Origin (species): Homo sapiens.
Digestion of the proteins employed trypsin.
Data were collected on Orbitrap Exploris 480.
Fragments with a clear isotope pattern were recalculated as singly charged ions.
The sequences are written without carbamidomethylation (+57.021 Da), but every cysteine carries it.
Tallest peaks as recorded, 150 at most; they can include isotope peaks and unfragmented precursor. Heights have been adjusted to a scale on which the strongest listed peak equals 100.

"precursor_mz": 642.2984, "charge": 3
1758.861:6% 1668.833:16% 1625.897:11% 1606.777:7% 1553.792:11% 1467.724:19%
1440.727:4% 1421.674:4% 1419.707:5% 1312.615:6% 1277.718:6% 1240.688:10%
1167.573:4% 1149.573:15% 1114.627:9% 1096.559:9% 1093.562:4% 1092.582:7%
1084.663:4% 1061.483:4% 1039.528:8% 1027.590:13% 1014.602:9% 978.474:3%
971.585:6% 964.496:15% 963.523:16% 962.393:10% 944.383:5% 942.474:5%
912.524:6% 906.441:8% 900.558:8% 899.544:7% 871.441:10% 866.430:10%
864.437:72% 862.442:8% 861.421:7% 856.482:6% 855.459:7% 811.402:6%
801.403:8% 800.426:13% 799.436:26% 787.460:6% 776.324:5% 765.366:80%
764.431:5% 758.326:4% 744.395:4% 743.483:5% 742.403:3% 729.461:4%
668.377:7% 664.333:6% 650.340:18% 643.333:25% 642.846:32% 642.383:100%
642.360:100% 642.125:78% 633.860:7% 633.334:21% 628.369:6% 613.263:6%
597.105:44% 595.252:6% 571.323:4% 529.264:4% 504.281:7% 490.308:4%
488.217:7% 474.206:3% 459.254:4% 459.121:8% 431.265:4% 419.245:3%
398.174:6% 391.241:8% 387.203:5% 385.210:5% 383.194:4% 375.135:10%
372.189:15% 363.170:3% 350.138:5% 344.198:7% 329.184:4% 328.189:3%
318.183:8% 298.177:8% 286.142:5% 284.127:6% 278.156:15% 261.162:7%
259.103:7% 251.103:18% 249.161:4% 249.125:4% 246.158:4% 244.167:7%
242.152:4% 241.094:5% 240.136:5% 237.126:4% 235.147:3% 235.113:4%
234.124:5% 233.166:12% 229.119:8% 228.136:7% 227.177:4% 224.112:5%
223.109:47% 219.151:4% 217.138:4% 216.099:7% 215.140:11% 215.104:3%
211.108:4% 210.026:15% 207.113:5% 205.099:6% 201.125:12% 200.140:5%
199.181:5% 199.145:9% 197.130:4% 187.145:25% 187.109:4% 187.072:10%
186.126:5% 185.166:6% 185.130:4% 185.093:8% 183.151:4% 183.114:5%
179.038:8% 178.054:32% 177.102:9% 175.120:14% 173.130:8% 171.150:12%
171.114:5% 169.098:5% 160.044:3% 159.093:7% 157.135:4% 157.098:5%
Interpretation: SYFSQYGEVVDCVIMK - near certain
Modified residues: only the fixed ones
Chemical formula: C86H129N19O27S2
Precursor error: -0.7 ppm
Intensity explained: 23%
Bonds covered: 11 of 15
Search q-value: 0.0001
From protein: DAZ-associated protein 1 (DAZAP1, Q96EP5)
Residues: 28-43
Ions assigned: 223.109: a2+, 224.112: a2+ isotope, 251.103: b2+, 278.156: y2+, 286.142: internal-GEV, 328.189: internal-EVV, 350.138: internal-YGE, 363.170: internal-FSQ, 375.135: internal-VDC, 383.194: y6++, 385.210: internal-GEVV, 391.241: y3+, 398.174: b3+, 474.206: internal-VVDC, 488.217: internal-DCVI, 490.308: y4+, 595.252: b5-H2O+, 613.263: b5+, 650.340: y5+, 758.326: b6-H2O+, 765.366: y6+, 776.324: b6+, 864.437: y7+, 944.383: b8-H2O+, 962.393: b8+, 1149.573: y10+, 1312.615: y11+